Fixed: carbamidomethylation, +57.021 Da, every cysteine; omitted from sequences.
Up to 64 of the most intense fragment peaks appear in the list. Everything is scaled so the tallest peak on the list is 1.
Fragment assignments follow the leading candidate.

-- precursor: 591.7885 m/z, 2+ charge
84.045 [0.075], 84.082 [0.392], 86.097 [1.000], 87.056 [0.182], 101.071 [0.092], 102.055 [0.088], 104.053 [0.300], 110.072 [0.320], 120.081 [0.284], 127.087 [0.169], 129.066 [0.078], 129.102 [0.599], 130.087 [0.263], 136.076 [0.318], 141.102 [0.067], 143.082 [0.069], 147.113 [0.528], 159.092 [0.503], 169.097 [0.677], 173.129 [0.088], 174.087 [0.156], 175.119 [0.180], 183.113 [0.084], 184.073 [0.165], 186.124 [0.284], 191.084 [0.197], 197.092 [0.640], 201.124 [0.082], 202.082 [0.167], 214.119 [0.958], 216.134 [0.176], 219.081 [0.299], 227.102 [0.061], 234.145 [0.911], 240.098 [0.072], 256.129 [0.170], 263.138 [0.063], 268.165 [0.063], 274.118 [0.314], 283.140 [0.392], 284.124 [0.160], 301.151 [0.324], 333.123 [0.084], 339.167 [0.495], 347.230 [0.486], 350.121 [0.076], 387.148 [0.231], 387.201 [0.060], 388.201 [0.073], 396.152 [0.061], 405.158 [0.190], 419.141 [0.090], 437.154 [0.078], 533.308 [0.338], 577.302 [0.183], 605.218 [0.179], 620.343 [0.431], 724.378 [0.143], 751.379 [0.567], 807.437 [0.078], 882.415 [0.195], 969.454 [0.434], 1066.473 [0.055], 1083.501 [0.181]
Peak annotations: 147.113 y1+ | 234.145 y2+ | 347.230 y3+ | 533.308 y4+ | 620.343 y5+ | 751.379 y6+ | 882.415 y7+ | 969.454 y8+ | 1083.501 y9+ | 214.119 b2+ | 301.151 b3+ | 129.102 y1-H2O+ | 130.087 y1-NH3+ | 216.134 y2-H2O+ | 1066.473 y9-NH3+ | 197.092 b2-NH3+ | 283.140 b3-H2O+ | 284.124 b3-NH3+ | 186.124 a2+ | 173.129 LS-CO internal | 174.087 NS-CO internal | 183.113 LS-H2O internal | 184.073 NS-H2O internal | 191.084 SM-CO internal | 201.124 LS internal | 202.082 NS internal | 219.081 SM internal | 274.118 SW internal | 333.123 NSM internal | 350.121 SMM internal | 387.148 MSW-H2O internal | 387.201 SWL internal | 405.158 MSW internal | 437.154 SMMS internal | 84.082 immonium K-NH3 | 86.097 immonium L/I | 87.056 immonium N | 104.053 immonium M | 159.092 immonium W
What it could be: {"VNSMMSWLSK": "99%"}
Mods: none | Chemical formula: C51H83N13O15S2 | Calculated mass: 1181.5573 Da | Protein match: acylphosphatase (ACYP2, A0ABI7VRA8)

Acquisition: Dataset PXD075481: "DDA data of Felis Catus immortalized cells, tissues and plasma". The specimen is from Felis catus. Conditions of this sample: material: brain tissue; health: healthy. The protease here was trypsin. For these measurements the instrument was Q Exactive HF and fragmentation was done by HCD.